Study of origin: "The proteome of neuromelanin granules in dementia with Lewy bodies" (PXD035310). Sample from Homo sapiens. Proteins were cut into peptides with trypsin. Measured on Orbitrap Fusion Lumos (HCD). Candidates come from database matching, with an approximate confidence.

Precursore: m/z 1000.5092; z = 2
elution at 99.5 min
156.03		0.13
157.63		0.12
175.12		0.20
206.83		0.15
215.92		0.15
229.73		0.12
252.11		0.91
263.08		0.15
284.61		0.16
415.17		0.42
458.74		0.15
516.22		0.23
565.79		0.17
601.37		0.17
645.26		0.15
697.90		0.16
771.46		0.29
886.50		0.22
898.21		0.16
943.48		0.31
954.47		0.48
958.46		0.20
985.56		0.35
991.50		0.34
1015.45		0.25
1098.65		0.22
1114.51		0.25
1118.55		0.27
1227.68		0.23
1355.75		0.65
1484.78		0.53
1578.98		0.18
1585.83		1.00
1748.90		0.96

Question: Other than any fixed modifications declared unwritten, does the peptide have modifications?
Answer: Yes. Modification entry: carbamidomethylation on the N-terminus.

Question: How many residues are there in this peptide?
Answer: The peptide is 18 residues long.

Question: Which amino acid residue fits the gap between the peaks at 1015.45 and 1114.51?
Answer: Taking the difference yields 99.06, in agreement with valine (V), residue mass 99.07.

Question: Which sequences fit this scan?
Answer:
  (+57.02)-GHYTEGAELVDAVLDVVR | probable

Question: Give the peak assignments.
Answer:
175.12	y_1
252.11	b_2
415.17	b_3
516.22	b_4
601.37	y_5
645.26	b_5
771.46	y_7
886.50	y_8
943.48	y_17^2
985.56	y_9
991.50	prec-18^2
1015.45	b_9
1098.65	y_10
1114.51	b_10
1227.68	y_11
1355.75	y_13
1484.78	y_14
1585.83	y_15
1748.90	y_16

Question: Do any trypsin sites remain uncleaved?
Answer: Count: 0.

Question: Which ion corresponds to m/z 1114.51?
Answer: m/z: 1114.51 | Ion: b_10 | Description: the first 10 residues (GHYTEGAELV), charge 1+